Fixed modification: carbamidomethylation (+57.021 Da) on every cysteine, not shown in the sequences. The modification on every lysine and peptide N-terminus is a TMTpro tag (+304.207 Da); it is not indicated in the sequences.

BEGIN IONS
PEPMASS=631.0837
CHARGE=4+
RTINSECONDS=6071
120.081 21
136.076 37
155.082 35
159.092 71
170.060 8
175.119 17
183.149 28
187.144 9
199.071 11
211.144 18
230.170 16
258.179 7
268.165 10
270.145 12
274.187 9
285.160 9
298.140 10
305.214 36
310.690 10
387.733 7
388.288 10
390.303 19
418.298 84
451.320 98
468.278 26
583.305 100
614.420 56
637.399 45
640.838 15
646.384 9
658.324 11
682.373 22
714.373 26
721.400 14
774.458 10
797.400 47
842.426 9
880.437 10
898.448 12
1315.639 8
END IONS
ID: YDVDTLDM(ox)VFLDHWK
Probability: 90%
Molecular formula: C104[13C]14H175N21[15N]4O33S
Backbone bonds with an ion: 8 of 14
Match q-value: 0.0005
Measured neutral mass: 2520.306 Da
Marked peaks: 120.081 (F immonium) | 136.076 (Y immonium) | 159.092 (W immonium) | 305.214 (tag ion) | 310.690 (y2-NH3²⁺) | 387.733 (y3²⁺) | 451.320 (y1) | 468.278 (b1) | 583.305 (b2) | 637.399 (y2) | 682.373 (b3) | 774.458 (y3) | 797.400 (b4) | 880.437 (b5-H2O) | 898.448 (b5)

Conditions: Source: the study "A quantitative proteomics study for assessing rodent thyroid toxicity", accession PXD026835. The origin of the sample is Rattus norvegicus. Sample details: strain: Wistar (RjHan:WI), male; material: liver; fraction: 1. Protease used: trypsin. MS2 spectra: HCD, acquired on Q Exactive HF.